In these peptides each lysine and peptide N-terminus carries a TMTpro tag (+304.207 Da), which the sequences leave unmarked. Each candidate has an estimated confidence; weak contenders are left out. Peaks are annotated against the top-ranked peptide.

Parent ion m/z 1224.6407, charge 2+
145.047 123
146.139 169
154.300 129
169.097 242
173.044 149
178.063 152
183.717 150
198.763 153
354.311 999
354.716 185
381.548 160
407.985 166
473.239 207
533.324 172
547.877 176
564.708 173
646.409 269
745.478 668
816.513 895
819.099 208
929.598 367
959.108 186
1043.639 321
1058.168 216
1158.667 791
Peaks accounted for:
m/z 533.324: b2
m/z 646.409: b3
m/z 745.478: b4
m/z 816.513: b5
m/z 929.598: b6
m/z 1043.639: b7
m/z 1158.667: b8
m/z 473.239: DPFI internal
Proposed sequence: VEIVAINDPFIDLNYM[+15.9949]VY
Probability: 80%
Other contenders: VEIVAINDP[+15.9949]FIDLNYMVY - 10%
Precursor neutral mass: 2447.267 Da

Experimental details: This one is from Mus musculus. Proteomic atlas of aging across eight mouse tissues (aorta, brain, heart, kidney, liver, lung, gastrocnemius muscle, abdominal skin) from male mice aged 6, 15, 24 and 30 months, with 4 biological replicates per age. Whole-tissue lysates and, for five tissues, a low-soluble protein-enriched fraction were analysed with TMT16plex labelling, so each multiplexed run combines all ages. The proteins were cleaved with trypsin. Instrument used: Orbitrap Fusion Lumos.